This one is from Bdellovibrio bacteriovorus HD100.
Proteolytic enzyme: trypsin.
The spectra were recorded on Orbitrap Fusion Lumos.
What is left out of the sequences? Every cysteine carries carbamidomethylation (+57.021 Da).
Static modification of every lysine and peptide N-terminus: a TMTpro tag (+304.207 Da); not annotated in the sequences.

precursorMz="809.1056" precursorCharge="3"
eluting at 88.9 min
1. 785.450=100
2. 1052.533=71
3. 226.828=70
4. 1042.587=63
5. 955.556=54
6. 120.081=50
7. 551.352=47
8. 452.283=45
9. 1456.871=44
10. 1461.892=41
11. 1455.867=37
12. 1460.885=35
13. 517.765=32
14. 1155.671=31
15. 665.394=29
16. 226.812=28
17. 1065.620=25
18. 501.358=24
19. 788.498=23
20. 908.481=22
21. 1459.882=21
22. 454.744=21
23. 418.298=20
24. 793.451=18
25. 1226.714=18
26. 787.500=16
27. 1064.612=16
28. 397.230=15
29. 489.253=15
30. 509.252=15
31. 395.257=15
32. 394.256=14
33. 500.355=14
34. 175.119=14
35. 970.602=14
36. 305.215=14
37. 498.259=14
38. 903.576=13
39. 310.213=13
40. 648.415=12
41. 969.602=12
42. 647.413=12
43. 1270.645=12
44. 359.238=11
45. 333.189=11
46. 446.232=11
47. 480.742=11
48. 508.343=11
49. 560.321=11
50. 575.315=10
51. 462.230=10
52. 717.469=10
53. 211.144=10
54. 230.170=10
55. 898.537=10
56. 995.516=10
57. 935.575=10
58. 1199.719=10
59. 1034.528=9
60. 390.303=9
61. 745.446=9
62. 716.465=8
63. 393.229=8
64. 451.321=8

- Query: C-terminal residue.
  R (arginine).

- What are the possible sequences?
  - FVNQDSGFALSGLPLIESAR - 99%

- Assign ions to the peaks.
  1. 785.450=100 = y7+
2. 1052.533=71 = b7+
3. 226.828=70 = ?
4. 1042.587=63 = y10+
5. 955.556=54 = y9+
6. 120.081=50 = imm F
7. 551.352=47 = b2+
8. 452.283=45 = b1+
9. 1456.871=44 = ?
10. 1461.892=41 = ?
11. 1455.867=37 = ?
12. 1460.885=35 = ?
13. 517.765=32 = ?
14. 1155.671=31 = y11+
15. 665.394=29 = b3+
16. 226.812=28 = ?
17. 1065.620=25 = ?
18. 501.358=24 = ?
19. 788.498=23 = ?
20. 908.481=22 = b5+
21. 1459.882=21 = ?
22. 454.744=21 = ?
23. 418.298=20 = ?
24. 793.451=18 = b4+
25. 1226.714=18 = y12+
26. 787.500=16 = ?
27. 1064.612=16 = ?
28. 397.230=15 = ?
29. 489.253=15 = ?
30. 509.252=15 = ?
31. 395.257=15 = ?
32. 394.256=14 = ?
33. 500.355=14 = ?
34. 175.119=14 = y1+
35. 970.602=14 = ?
36. 305.215=14 = cleaved tag
37. 498.259=14 = ?
38. 903.576=13 = ?
39. 310.213=13 = ?
40. 648.415=12 = ?
41. 969.602=12 = ?
42. 647.413=12 = ?
43. 1270.645=12 = b9+
44. 359.238=11 = ?
45. 333.189=11 = y3+
46. 446.232=11 = ?
47. 480.742=11 = ?
48. 508.343=11 = ?
49. 560.321=11 = ?
50. 575.315=10 = y5+
51. 462.230=10 = y4+
52. 717.469=10 = ?
53. 211.144=10 = internal LP
54. 230.170=10 = ?
55. 898.537=10 = y8+
56. 995.516=10 = b6+
57. 935.575=10 = ?
58. 1199.719=10 = ?
59. 1034.528=9 = b7-H2O+
60. 390.303=9 = ?
61. 745.446=9 = ?
62. 716.465=8 = ?
63. 393.229=8 = y7++
64. 451.321=8 = ?

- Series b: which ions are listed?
  b1, b2, b3, b4, b5, b6, b7 and b9.

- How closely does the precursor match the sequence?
  Theory gives m/z 809.1064; the error is then -1.0 ppm.

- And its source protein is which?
  Adenylate cyclase, putative (cyaB, Q6MRJ8), residues 358 to 377.